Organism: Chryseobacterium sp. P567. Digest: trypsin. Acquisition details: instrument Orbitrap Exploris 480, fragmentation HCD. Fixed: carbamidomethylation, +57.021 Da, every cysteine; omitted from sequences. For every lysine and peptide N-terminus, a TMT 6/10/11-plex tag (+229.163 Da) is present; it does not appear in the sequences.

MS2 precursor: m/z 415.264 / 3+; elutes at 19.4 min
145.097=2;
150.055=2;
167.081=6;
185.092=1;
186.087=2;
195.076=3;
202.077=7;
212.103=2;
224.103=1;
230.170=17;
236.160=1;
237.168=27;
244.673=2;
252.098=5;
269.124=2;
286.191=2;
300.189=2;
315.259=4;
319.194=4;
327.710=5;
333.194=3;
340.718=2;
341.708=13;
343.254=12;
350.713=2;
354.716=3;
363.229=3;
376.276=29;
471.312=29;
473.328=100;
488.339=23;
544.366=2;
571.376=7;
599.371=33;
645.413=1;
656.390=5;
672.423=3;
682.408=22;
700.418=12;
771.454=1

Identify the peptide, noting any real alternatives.
IAGQTAPK, probability 0.99

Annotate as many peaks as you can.
- y(2), 473.328
- b(4), 599.371
- y(1), 376.276
- b(3), 471.312
- y(2) 2+, 237.168
- b(5)-H2O, 682.408
- intact tag, 230.170
- b(1), 343.254
- b(5), 700.418
- a(4), 571.376
- a(1), 315.259
- a(5), 672.423
- y(3), 544.366
- int GQ, 186.087
- b(6), 771.454
- y(4), 645.413

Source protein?
Succinate--CoA ligase [ADP-forming] subunit alpha (sucD, A0A1Z3W3T2, Chryseobacterium indologenes), residues 235 to 242; it is shared, with other genes numbering 1.